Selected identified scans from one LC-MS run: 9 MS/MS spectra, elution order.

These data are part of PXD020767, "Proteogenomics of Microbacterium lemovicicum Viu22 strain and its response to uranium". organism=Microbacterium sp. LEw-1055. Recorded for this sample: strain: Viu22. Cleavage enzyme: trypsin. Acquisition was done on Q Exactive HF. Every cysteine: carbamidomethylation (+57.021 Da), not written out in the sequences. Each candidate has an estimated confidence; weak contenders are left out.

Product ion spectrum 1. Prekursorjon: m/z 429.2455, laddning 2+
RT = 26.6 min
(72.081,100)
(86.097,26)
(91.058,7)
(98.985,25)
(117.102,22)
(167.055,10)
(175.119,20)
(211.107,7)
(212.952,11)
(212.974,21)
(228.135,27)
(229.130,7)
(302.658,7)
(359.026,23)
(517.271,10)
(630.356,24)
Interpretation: VQLAEAAR (fairly confident)
PTMs: none
Calculated monoisotopic mass: 856.4767 Da
Mass error: -0.3 ppm
Observed mass: 856.476 Da
Order not shown by the fragments: V1-Q2, A4-A7
Labelled peaks: 72.081 [imm(V)], 86.097 [imm(L/I)], 175.119 [y1], 211.107 [b2-NH3], 228.135 [b2], 229.130 [y2-NH3], 517.271 [y5], 630.356 [y6]

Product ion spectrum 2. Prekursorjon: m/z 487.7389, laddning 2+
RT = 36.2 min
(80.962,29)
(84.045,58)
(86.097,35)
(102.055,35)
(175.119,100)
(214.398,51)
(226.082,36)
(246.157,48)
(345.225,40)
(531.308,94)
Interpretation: ENAEWVAR (confident)
PTMs: none
Calculated monoisotopic mass: 973.4617 Da
Mass error: +1.5 ppm
Observed mass: 973.463 Da
Order not shown by the fragments: E1-E4
Labelled peaks: 84.045 [imm(E-H2O)], 102.055 [a1], 175.119 [y1], 226.082 [b2-H2O], 246.157 [y2], 345.225 [y3], 531.308 [y4]

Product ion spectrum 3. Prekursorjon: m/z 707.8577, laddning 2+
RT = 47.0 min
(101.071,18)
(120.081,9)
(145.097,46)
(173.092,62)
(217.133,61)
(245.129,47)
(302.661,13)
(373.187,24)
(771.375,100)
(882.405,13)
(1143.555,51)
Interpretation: TAVPFQPAEQNGR (fairly confident)
PTMs: none
Calculated monoisotopic mass: 1413.7001 Da
Mass error: +0.5 ppm
Observed mass: 1413.701 Da
Order not shown by the fragments: T1-A2, P4-Q6, P7-R13
Labelled peaks: 101.071 [imm(Q)], 120.081 [imm(F)], 145.097 [a2], 173.092 [b2], 217.133 [internal PF-CO], 245.129 [internal PF], 373.187 [internal PFQ], 771.375 [y7], 882.405 [y8-NH3], 1143.555 [y10]

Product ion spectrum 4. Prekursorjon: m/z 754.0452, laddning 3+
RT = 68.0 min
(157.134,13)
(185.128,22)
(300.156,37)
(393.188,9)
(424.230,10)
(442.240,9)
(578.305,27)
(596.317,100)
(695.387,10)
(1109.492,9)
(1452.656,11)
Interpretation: LADVADSHGGSVIDDIVPGHTGK (fairly confident)
PTMs: none
Calculated monoisotopic mass: 2259.1131 Da
Mass error: +0.3 ppm
Observed mass: 2259.114 Da
Order not shown by the fragments: L1-A2, V4-D15, P18-G19, H20-K23
Labelled peaks: 157.134 [a2], 185.128 [b2], 300.156 [b3], 393.188 [internal PGHT], 424.230 [y4-H2O], 442.240 [y4], 578.305 [y6-H2O], 596.317 [y6], 695.387 [y7], 1452.656 [b15]

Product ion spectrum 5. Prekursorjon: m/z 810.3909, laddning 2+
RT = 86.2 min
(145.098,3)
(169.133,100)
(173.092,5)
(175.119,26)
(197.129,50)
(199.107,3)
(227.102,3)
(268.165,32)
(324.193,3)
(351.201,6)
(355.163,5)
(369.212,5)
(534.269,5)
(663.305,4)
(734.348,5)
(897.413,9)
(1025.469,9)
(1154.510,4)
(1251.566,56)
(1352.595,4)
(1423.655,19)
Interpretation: PVATPEQYAEMLDR (confident)
PTMs: none
Calculated monoisotopic mass: 1618.7661 Da
Mass error: +0.7 ppm
Observed mass: 1618.767 Da
Order not shown by the fragments: P1-V2, M11-D13
Labelled peaks: 145.098 [internal AT-CO], 169.133 [a2], 173.092 [internal AT], 175.119 [y1], 197.129 [b2], 199.107 [internal TP], 227.102 [internal PE], 268.165 [b3], 351.201 [b4-H2O], 355.163 [internal PEQ], 369.212 [b4], 534.269 [y4], 663.305 [y5], 734.348 [y6], 897.413 [y7], 1025.469 [y8], 1154.510 [y9], 1251.566 [y10], 1352.595 [y11], 1423.655 [y12]

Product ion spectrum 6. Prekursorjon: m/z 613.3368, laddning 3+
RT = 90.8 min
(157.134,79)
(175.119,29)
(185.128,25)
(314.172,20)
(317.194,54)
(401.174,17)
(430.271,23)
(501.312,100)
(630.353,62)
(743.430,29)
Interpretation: AIGGHIVGMSTALEAIAAR (fairly confident)
PTMs: none
Calculated monoisotopic mass: 1836.9880 Da
Mass error: +0.3 ppm
Observed mass: 1836.989 Da
Order not shown by the fragments: A1-I2, G3-A12
Labelled peaks: 157.134 [a2], 175.119 [y1], 185.128 [b2], 314.172 [internal ALE], 317.194 [y3], 430.271 [y4], 501.312 [y5], 630.353 [y6], 743.430 [y7]

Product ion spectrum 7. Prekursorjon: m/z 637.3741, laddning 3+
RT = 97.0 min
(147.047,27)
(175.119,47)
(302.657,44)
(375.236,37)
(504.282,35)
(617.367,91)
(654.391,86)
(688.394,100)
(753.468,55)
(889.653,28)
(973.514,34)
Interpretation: VIRDGIVLADGLAIESLR (fairly confident)
PTMs: none
Calculated monoisotopic mass: 1909.0997 Da
Mass error: +0.4 ppm
Observed mass: 1909.100 Da
Order not shown by the fragments: V1-I6, L8-A9, D10-L12, S16-L17
Labelled peaks: 175.119 [y1], 375.236 [y3], 504.282 [y4], 617.367 [y5], 654.391 [b6], 688.394 [y6], 753.468 [b7], 973.514 [y9]

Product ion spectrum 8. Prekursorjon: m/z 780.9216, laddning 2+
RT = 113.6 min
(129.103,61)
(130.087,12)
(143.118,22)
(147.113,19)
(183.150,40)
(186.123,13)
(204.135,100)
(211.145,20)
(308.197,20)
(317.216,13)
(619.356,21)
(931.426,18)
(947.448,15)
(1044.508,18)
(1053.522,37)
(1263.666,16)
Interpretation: ISPPLFESMELLGK (fairly confident)
PTMs: none
Calculated monoisotopic mass: 1559.8269 Da
Mass error: +1.1 ppm
Observed mass: 1559.829 Da
Order not shown by the fragments: I1-P3, P4-L5, F6-L11
Labelled peaks: 129.103 [y1-H2O], 130.087 [y1-NH3], 147.113 [y1], 183.150 [internal PL-CO], 186.123 [y2-H2O], 204.135 [y2], 211.145 [internal PL], 308.197 [internal PPL], 317.216 [y3], 1053.522 [y9], 1263.666 [y11]

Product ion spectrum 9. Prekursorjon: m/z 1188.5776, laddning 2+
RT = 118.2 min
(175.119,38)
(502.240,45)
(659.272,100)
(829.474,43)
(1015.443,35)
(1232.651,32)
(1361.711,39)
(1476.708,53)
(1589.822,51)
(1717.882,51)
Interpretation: ASFSHEQLDENFAAALEEIVR (fairly confident)
PTMs: none
Calculated monoisotopic mass: 2375.1394 Da
Mass error: +0.5 ppm
Observed mass: 2375.141 Da
Order not shown by the fragments: A1-E6, N11-A14, A15-V20
Labelled peaks: 175.119 [y1], 659.272 [b6], 829.474 [y7], 1015.443 [b9], 1232.651 [y11], 1361.711 [y12], 1476.708 [y13], 1589.822 [y14], 1717.882 [y15]